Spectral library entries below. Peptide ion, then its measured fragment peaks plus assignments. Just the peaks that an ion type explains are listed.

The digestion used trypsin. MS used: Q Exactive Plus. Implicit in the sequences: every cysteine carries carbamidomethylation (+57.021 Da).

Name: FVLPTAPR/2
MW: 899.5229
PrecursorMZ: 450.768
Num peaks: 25
70.07 12 immonium P
72.08 14 immonium V
86.10 30 immonium L/I
120.08 37 immonium F
175.12 1 y_1
183.15 2 internal LP-CO
211.14 3 internal LP
219.15 70 a_2
247.14 66 b_2
255.14 6 y_2-NH3
271.16 47 y_5 2+
272.17 3 y_2
318.70 2 y_6-H2O 2+
326.18 2 y_3-NH3
327.70 9 y_6 2+
343.21 4 y_3
360.23 3 b_3
444.26 13 y_4
523.30 4 y_5-H2O
524.28 3 y_5-NH3
541.31 100 y_5
636.38 1 y_6-H2O
637.37 1 y_6-NH3
654.39 35 y_6
753.46 3 y_7
Probability: 99%

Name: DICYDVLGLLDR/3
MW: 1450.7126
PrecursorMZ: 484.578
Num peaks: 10
133.04 14 immonium C(cam)
175.12 34 y_1
201.12 30 a_2
290.14 11 y_2
389.15 16 b_3
403.23 33 y_3
439.13 53 internal CYD
516.31 10 y_4
573.33 100 y_5
686.42 16 y_6
Probability: 99%

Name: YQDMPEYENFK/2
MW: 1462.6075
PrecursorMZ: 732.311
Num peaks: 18
101.07 5 immonium Q
129.10 5 y_1-H2O
130.09 4 y_1-NH3
136.08 100 immonium Y
147.11 8 y_1
275.10 7 b_2-NH3
277.15 4 y_2-NH3
292.13 17 b_2
390.13 4 b_3-NH3
407.16 39 b_3
408.22 6 y_3
519.21 4 internal PEYE
537.26 5 y_4
700.33 6 y_5
780.32 3 internal PEYENF
926.42 38 y_7
1057.46 8 y_8
1172.49 20 y_9
Probability: 99%

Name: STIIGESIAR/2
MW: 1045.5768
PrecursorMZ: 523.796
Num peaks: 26
74.06 2 immonium T
84.04 4 immonium E-H2O
86.10 100 immonium L/I
102.06 4 immonium E
161.09 10 a_2
171.08 9 b_2-H2O
173.13 2 internal SI-CO
175.12 11 y_1
183.11 2 internal SI-H2O
187.14 3 internal TI-CO
189.09 18 b_2
197.13 3 internal TI-H2O
199.18 15 internal II-CO
201.12 1 internal SI
215.14 4 internal TI
227.18 4 internal II
229.13 1 y_2-NH3
246.15 1 y_2
284.16 49 b_3-H2O
302.17 13 b_3
446.27 13 y_4
575.32 10 y_5
615.31 1 y_6-NH3
632.33 93 y_6
745.42 65 y_7
858.50 14 y_8
Probability: 99%